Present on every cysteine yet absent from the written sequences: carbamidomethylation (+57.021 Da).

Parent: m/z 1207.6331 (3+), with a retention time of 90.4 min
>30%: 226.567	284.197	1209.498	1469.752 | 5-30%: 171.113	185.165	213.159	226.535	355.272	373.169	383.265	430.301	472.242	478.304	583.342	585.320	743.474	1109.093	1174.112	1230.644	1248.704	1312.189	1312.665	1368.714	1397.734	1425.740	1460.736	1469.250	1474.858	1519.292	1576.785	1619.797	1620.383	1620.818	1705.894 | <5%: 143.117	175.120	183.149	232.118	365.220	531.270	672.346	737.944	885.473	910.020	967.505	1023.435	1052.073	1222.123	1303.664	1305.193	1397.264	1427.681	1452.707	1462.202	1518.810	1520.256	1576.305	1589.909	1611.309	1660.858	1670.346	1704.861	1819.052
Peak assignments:
284.20  b3+
1469.75  y27++ iso1
213.16  b2+
185.17  a2+
1469.25  y27++
1312.19  y23++
585.32  b6+
1425.74  y26++
1619.80  y30++
1460.74  y27-NH3++
355.27  y3-H2O+
1230.64  y22++
383.27  b4+
373.17  internal-AVSD
1474.86  y13+
1248.70  y11+
1109.09  y20++
430.30  y4+
743.47  y7+
1368.71  y24++
1589.91  y14+
1052.07  y19++
1303.66  y23-NH3++
1660.86  y31-NH3++
1704.86  y32++
1576.31  y29++
1518.81  y28++
1222.12  y22-NH3++
737.94  y13++
1611.31  y30-NH3++
885.47  b10+
Peptide call: IVAVSDVSGGLYNENGLDIDDLIAYRDANKGLIK
Match confidence: 99%
Formula: C159H258N42O54
Monoisotopic mass: 3619.8734 Da
Matched intensity: 47%
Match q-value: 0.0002
Precursor neutral mass: 3619.877 Da

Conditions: Source organism: Fervidobacterium pennivorans DSM 9078. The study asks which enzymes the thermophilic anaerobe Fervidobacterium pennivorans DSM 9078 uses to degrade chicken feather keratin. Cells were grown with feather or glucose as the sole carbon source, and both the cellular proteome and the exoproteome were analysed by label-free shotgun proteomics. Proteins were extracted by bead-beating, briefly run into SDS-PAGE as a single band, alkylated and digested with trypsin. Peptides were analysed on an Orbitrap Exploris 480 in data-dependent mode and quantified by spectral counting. Experimental condition: strain: DSM 9078; genome: CP003260. Digest: trypsin. Mass spectrometer: Orbitrap Exploris 480.